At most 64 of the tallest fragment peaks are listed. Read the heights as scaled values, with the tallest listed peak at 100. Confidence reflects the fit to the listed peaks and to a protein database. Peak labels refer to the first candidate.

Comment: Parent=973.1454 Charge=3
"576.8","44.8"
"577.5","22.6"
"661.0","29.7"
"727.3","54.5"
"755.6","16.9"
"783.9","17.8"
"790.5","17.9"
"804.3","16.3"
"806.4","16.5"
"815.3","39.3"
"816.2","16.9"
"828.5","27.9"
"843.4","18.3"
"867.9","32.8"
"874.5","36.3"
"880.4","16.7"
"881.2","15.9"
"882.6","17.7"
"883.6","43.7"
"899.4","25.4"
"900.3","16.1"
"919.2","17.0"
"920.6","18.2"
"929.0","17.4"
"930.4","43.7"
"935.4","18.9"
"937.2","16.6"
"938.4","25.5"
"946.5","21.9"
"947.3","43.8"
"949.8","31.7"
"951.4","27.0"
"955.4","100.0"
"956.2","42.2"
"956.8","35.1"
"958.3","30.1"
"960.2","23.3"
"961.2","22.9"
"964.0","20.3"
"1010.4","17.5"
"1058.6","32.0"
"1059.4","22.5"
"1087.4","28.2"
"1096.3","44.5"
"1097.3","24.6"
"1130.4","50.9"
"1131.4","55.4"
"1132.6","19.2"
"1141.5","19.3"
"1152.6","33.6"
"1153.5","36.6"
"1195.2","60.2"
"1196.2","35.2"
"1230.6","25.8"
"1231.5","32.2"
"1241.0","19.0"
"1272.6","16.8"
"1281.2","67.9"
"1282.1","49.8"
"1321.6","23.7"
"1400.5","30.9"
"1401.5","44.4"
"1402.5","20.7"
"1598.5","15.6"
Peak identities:
mz,ion
576.8,y12++
661.0,y14++
727.3,y7+
790.5,b17-H2O++
828.5,y8+
874.5,b19-H2O++
880.4,y18++
883.6,b19++
899.4,y9+
900.3,y9+ isotope
930.4,y19++
1010.4,b22++
1058.6,y22++
1096.3,b24++
1130.4,y24++
1152.6,y12+
1195.2,y25++
1230.6,y26++
1281.2,y27++
Assignment: ISGVTAEGSGVTVEGC(+57.02)APAPGVATPPLADSK plus a sodium ion in place of a proton (+21.982 Da), site not determined
ID confidence: weak, 40%

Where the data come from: The protease here was trypsin. How were the ions fragmented? By CID. MS2 resolution: low (0.5 m/z tolerance).